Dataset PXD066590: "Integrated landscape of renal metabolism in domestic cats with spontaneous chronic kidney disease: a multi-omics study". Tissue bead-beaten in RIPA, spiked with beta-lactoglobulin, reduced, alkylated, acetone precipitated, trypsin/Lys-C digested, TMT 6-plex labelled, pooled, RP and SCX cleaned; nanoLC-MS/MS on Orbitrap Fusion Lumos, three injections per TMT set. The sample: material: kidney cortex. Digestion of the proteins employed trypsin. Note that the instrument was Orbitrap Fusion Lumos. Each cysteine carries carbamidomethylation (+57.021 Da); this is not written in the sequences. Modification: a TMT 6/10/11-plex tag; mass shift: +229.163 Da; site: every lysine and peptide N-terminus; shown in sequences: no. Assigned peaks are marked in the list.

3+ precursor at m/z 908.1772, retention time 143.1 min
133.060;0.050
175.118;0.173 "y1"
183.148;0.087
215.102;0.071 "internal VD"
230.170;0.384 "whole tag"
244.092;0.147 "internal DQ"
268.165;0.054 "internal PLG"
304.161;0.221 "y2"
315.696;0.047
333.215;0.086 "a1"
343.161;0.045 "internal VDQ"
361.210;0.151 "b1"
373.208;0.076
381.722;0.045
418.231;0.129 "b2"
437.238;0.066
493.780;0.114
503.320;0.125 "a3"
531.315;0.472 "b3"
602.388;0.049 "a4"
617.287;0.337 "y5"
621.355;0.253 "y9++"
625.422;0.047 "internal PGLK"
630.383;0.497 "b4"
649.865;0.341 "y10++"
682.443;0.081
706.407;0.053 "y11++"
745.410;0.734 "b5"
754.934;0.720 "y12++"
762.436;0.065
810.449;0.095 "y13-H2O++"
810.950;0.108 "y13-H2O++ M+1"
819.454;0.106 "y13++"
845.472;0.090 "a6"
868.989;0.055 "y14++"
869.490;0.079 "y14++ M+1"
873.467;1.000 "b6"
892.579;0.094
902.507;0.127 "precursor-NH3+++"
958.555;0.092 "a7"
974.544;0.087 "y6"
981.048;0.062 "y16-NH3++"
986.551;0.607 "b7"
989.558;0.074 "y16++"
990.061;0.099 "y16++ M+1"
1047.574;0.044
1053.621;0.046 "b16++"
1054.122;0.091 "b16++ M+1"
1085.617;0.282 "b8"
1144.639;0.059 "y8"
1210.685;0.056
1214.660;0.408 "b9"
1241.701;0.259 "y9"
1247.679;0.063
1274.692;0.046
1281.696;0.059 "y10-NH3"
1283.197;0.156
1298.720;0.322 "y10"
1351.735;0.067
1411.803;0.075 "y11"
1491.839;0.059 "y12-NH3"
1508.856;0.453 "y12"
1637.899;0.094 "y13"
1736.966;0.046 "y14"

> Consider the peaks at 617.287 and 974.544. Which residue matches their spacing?
Difference 357.257, in line with lysine (K) with a TMT 6/10/11-plex tag (residue mass 357.258).

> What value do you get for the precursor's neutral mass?
2721.510 Da = 3 × (m/z − 1.00728).

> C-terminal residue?
Arginine (R).

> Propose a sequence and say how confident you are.
MGLVDQLVEPLGPGLKPSEER (prob. 0.99)

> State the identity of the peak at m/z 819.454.
The signal at m/z 819.454 corresponds to y13++, namely the last 13 residues (EPLGPGLKPSEER), charge 2+.